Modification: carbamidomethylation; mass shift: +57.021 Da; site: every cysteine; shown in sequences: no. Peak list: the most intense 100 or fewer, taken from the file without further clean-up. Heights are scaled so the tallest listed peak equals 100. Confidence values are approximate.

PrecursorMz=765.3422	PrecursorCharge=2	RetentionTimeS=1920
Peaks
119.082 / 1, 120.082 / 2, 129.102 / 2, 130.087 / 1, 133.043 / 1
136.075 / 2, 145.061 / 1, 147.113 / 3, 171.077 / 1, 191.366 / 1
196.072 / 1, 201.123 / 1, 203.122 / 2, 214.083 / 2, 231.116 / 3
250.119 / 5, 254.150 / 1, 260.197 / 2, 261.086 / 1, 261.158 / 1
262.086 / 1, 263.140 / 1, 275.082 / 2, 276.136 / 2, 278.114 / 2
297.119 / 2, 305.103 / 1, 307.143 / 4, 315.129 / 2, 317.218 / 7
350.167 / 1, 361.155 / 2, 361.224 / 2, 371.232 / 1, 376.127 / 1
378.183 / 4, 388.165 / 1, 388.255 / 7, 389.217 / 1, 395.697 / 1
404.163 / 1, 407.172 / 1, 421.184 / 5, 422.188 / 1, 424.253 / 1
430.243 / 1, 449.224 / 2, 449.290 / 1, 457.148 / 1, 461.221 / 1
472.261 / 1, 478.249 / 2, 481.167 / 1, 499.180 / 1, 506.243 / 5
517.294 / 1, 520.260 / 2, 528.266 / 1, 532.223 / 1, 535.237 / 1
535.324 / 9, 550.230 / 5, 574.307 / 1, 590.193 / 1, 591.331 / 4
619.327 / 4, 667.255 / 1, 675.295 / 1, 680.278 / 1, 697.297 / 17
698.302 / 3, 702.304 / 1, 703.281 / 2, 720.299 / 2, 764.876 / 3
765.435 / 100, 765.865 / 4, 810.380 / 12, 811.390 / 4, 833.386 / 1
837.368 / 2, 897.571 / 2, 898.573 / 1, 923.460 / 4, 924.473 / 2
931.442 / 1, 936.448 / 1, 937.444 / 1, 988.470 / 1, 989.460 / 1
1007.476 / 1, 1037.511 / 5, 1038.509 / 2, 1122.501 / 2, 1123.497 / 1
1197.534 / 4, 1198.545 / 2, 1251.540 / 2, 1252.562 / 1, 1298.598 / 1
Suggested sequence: GSSTCNLIFENCK, probability 99%
PTMs: only the fixed ones; Elemental formula: C62H100N18O23S2; Precursor error: +3.2 ppm; Matched intensity: 30%; From protein: Short-chain specific acyl-CoA dehydrogenase, mitochondrial (PSYICH_LOCUS10428, A0A9P0GGQ0); Position in protein: 227-239; Taxon: Psylliodes chrysocephalus
Fragment ions:
m/z 120.082: imm(F)
m/z 129.102: y1-H2O
m/z 130.087: y1-NH3
m/z 133.043: imm(C(cam))
m/z 145.061: b2
m/z 147.113: y1
m/z 214.083: b3-H2O
m/z 307.143: y2
m/z 315.129: b4-H2O
m/z 376.127: int. TCN
m/z 388.165: int. CNL
m/z 404.163: y3-NH3
m/z 421.184: y3
m/z 422.188: y3 iso1
m/z 532.223: y4-H2O
m/z 550.230: y4
m/z 590.193: b6-NH3
m/z 680.278: y5-NH3
m/z 697.297: y5
m/z 698.302: y5 iso1
m/z 703.281: b7-NH3
m/z 720.299: b7
m/z 810.380: y6
m/z 811.390: y6 iso1
m/z 833.386: b8
m/z 923.460: y7
m/z 1037.511: y8
m/z 1038.509: y8 iso1
m/z 1197.534: y9
m/z 1198.545: y9 iso1
m/z 1298.598: y10

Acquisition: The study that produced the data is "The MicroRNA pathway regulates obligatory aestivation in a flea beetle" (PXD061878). Sample: Psylliodes chrysocephalus. Conditions of this sample: material: whole body, adult females (pool of 4). Enzyme used for proteolysis: trypsin. The mass spectrometer used was Q Exactive, with HCD as the fragmentation method.